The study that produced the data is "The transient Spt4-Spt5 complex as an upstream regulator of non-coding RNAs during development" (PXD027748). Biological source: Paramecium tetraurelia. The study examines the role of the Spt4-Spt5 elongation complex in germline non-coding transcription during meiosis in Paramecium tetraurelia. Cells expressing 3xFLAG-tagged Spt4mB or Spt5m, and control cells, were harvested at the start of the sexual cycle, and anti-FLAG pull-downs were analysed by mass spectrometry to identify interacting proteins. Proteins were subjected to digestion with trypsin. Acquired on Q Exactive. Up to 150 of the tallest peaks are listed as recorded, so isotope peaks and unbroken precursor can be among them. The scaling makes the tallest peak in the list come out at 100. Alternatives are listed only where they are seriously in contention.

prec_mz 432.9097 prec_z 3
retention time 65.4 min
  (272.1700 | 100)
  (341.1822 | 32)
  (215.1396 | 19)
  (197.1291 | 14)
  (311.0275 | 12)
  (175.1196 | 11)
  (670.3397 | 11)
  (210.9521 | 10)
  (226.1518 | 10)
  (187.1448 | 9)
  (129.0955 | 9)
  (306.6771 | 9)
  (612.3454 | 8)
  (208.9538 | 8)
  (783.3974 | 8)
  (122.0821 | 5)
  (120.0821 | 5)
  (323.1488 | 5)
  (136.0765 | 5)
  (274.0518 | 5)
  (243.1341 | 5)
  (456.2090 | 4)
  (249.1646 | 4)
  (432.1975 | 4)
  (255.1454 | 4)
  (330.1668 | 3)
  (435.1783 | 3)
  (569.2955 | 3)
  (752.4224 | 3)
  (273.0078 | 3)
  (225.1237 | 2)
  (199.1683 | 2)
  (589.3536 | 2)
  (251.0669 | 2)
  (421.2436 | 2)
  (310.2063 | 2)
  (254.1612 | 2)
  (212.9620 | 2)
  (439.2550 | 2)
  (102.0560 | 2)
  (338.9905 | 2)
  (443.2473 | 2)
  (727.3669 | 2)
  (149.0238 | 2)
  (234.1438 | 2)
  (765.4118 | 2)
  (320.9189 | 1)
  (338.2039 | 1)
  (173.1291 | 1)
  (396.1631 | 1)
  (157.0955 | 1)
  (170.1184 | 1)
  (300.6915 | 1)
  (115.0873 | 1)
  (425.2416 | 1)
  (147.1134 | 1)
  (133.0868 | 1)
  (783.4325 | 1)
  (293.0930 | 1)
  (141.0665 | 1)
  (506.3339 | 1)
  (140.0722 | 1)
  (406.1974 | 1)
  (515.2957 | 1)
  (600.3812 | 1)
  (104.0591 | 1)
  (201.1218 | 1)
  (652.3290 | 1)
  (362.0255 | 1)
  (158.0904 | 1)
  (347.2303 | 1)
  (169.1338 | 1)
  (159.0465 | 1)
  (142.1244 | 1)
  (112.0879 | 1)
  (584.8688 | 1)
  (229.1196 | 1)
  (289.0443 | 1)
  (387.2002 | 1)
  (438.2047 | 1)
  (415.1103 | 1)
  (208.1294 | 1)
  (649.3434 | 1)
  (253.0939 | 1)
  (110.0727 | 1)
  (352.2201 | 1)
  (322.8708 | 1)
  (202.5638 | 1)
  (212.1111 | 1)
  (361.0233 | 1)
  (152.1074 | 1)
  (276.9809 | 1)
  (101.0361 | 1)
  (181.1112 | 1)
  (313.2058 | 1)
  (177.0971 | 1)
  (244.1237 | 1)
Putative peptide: ELLTLDPKDPR [99%]
Calculated mass: 1295.7085 Da | Matched intensity: 52% | Backbone bonds with an ion: 7 of 10 | Precursor neutral mass: 1295.707 Da | Order taken from the database: E1-L2, L3-L5
Annotated peaks:
- 175.1196: y1
- 272.1700: y2
- 387.2002: y3
- 515.2957: y4
- 612.3454: y5
- 306.6771: y5++
- 727.3669: y6
- 243.1341: b2
- 158.0904: y1-NH3
- 254.1612: y2-H2O
- 255.1454: y2-NH3
- 225.1237: b2-H2O
- 338.2039: b3-H2O
- 439.2550: b4-H2O
- 102.0560: a1
- 215.1396: a2
- 201.1218: int(LD-CO)
- 229.1196: int(LD)
- 330.1668: int(TLD)
- 341.1822: int(DPK)
- 443.2473: int(LTLD)
- 456.2090: int(DPKD)
- 112.0879: imm. R-NH3
Further peaks fit a co-eluting peptide: IYELLSK/2 at m/z 433.26, with y1 147.1134, y2 234.1438, y3 347.2303, b3 406.1974, y5 589.3536, y6 752.4224